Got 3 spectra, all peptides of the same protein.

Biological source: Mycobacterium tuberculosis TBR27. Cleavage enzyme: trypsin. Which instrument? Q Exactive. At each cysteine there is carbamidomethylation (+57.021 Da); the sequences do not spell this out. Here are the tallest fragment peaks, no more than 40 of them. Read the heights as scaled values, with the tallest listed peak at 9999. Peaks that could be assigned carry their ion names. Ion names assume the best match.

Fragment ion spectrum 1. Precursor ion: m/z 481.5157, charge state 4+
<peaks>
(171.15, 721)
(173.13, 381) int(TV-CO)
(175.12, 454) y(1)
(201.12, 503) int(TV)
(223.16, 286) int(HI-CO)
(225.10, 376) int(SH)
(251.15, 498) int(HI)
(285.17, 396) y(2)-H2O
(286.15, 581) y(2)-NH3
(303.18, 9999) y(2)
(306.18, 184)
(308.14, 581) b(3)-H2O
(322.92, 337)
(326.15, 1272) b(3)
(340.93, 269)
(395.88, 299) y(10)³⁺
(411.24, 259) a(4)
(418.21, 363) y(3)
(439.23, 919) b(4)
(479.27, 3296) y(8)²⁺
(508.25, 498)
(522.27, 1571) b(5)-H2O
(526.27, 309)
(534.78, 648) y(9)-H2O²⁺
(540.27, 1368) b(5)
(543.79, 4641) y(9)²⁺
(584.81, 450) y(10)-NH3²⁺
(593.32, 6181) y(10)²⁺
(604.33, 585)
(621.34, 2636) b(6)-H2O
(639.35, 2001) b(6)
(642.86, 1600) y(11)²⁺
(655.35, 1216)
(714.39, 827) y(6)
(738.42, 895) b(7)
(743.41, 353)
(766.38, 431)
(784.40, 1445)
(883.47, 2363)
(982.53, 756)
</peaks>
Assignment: TSHITVVVESRPAKDQR, confident, 99%

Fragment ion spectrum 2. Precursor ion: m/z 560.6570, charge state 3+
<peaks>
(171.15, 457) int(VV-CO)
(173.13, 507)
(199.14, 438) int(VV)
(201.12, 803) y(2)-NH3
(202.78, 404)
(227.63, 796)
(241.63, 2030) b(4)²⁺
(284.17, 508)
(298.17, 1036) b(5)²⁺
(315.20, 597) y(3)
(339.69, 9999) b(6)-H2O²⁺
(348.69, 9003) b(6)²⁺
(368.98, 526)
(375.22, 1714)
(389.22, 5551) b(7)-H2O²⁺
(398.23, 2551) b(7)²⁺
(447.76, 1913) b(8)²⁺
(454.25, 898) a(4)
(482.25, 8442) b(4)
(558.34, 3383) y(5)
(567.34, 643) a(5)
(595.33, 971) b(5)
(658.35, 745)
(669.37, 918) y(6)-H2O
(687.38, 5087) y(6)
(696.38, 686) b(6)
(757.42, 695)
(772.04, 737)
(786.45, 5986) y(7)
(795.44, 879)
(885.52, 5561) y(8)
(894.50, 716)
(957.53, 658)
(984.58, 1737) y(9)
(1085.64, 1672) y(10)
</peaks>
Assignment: RTSHITVVVESRPAK, confident, 99%

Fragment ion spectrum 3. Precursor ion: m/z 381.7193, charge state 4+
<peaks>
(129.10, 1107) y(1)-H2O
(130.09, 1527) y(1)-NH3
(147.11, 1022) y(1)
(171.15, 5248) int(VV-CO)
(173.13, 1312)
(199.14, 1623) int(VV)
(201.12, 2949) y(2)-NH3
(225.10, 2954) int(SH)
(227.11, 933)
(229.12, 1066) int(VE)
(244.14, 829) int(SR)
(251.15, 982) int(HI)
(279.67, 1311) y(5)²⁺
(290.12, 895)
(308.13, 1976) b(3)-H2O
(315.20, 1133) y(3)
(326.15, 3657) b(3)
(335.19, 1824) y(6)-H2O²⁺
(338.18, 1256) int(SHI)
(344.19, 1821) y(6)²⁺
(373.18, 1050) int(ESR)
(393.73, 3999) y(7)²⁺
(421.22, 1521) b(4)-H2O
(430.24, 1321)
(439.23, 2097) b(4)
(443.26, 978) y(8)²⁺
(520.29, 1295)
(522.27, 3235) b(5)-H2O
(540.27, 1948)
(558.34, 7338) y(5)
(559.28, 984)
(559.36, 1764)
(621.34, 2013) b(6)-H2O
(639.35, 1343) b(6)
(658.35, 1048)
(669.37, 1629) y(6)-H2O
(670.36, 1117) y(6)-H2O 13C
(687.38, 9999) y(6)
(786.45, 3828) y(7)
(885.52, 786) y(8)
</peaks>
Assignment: TSHITVVVESRPAK, confident, 99%

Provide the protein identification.
Large ribosomal subunit protein uL22 (rplV, P9WHC1).

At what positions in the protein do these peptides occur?
RTSHITVVVESRPAK (109-123), TSHITVVVESRPAK (110-123), TSHITVVVESRPAKDQR (110-126).

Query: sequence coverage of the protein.
They cover 9% of the protein, 18 of its 197 residues.